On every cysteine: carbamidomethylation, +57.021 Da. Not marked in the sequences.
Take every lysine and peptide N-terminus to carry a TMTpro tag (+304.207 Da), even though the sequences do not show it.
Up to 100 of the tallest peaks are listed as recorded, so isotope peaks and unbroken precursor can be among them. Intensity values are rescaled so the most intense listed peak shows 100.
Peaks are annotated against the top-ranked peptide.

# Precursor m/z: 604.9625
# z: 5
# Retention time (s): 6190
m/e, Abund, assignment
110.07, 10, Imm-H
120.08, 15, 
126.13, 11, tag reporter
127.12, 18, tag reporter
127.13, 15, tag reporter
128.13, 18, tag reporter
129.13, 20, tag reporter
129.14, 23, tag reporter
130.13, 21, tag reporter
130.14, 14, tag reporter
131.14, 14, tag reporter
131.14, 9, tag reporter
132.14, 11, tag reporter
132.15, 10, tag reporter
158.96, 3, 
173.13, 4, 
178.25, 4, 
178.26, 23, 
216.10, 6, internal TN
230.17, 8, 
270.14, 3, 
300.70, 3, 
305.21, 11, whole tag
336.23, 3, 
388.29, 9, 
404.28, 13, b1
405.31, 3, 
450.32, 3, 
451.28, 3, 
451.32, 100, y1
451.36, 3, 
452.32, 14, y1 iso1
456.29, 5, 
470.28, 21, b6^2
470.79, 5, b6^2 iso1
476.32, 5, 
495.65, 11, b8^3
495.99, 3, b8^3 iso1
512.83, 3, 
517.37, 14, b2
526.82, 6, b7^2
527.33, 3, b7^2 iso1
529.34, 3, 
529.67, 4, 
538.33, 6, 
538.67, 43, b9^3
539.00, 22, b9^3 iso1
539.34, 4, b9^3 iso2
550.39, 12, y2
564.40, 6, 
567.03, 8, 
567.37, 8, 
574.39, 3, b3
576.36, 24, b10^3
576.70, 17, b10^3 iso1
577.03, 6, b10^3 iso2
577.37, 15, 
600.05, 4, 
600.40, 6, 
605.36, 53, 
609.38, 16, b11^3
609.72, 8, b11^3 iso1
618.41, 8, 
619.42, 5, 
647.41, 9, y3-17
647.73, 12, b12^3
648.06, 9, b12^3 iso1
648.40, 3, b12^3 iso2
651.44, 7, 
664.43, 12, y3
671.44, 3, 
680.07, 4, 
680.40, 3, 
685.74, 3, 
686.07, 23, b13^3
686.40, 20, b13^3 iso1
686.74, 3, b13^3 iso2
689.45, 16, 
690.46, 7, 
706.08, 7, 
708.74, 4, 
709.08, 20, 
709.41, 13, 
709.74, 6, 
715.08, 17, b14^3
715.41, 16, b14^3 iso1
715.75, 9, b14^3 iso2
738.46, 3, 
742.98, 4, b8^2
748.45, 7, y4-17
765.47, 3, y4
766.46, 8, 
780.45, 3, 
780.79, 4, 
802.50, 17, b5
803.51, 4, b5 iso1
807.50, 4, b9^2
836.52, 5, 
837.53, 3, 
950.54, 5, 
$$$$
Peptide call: VIGIDHIKELVDDSITNVK
How sure: 99%
Modifications: only the fixed ones | Formula: C117[13C]21H233N27[15N]6O40 | Theoretical neutral mass: 3019.7739 Da | Explained intensity: 68% | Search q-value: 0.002 | Organism: Mus musculus | Measured neutral mass: 3019.776 Da

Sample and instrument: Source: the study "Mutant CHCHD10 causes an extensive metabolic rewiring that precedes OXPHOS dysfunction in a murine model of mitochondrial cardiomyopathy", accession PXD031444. Organism of origin: Mus musculus. The sample: material: heart. Enzyme: trypsin. Instrument: Orbitrap Fusion Lumos; fragmentation: HCD.